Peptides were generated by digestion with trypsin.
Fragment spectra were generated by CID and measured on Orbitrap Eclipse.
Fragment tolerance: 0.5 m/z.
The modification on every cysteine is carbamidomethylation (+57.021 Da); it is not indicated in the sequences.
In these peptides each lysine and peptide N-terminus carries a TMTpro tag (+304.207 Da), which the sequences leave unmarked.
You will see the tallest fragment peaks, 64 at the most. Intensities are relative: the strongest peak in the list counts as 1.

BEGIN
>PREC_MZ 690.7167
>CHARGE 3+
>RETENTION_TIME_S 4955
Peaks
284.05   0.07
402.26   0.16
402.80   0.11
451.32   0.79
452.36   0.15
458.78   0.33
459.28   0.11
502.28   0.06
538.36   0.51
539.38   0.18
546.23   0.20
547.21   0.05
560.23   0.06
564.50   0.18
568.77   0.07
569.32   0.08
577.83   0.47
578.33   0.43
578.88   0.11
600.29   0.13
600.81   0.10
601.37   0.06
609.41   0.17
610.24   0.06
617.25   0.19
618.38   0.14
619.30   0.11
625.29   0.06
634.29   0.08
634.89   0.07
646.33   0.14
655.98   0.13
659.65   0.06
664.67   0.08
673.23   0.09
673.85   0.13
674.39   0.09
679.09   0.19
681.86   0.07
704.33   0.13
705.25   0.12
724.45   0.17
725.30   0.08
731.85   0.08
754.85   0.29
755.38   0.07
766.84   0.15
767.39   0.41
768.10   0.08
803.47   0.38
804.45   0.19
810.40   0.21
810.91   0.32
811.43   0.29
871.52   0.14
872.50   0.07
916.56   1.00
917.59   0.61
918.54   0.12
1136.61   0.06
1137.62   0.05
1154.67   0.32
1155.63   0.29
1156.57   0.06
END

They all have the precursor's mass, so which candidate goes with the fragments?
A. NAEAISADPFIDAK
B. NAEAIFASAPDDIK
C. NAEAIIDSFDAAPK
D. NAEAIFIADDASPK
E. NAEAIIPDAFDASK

E
Tally of matched b and y ions: 4 for A, 6 for B, 8 for C, 4 for D and 11 for E.

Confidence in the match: almost certain
Fragment annotation: 916.56 is b6; 451.32 is y1; 917.59 is b6 isotope; 538.36 is y2; 577.83 is y8^2+; 767.39 is b12^2+; 803.47 is b5; 458.78 is b6^2+; 1154.67 is y8; 810.91 is b13^2+; 1155.63 is y8 isotope; 804.45 is b5 isotope; 539.38 is y2 isotope; 724.45 is y4; 609.41 is y3; 402.26 is b5^2+; 452.36 is y1 isotope; 871.52 is y5; 600.29 is b9^2+; 673.85 is b10^2+; 634.29 is y9^2+; 731.85 is b11^2+; 725.30 is y4 isotope; 872.50 is y5 isotope; 568.77 is y8-H2O^2+; 681.86 is y10-H2O^2+; 610.24 is y3 isotope; 1136.61 is y8-H2O